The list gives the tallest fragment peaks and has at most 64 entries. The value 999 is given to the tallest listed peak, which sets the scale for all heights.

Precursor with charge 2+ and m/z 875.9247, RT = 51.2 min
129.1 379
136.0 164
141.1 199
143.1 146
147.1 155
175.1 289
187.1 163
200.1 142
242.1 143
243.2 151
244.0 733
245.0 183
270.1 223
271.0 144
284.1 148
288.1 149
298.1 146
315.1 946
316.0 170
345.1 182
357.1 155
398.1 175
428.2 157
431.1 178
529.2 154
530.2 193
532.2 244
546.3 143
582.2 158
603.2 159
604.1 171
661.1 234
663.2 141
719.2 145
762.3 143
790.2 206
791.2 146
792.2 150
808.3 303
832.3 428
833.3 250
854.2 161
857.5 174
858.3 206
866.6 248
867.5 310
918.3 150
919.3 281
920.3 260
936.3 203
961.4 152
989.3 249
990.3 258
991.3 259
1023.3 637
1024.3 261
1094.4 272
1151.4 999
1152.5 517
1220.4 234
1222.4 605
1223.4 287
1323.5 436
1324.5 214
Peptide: (+57.02)-ADALTAGASQFETNAAR
Probability correct: 0.70
Lower-ranked matches: AD(+57.02)ALTAGASQFETNAAR - 0.15
Positional isomers that this scan does not fully resolve.
Species: Exaiptasia diaphana
Assignments, taking the likeliest candidate:
b1: 129.1
y1: 175.1
b2: 244.0
b3: 315.1
b4: 428.2
y4: 431.1
b5: 529.2
y5: 532.2
b6-H2O: 582.2
y6: 661.1
y7: 808.3
y8-H2O: 918.3
y8-NH3: 919.3
y8: 936.3
y9: 1023.3
y9 isotope: 1024.3
y10: 1094.4
y11: 1151.4
y11 isotope: 1152.5
y12: 1222.4
y12 isotope: 1223.4
y13: 1323.5
y13 isotope: 1324.5

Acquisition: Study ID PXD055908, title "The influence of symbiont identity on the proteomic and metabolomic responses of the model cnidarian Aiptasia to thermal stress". The sample was obtained from Exaiptasia diaphana. The sample: material: host tissue fraction (symbionts removed). Enzymatic digestion was performed using trypsin. Spectra from Orbitrap Fusion Lumos, fragmentation method HCD. Fragment m/z values are accurate only to about 0.5.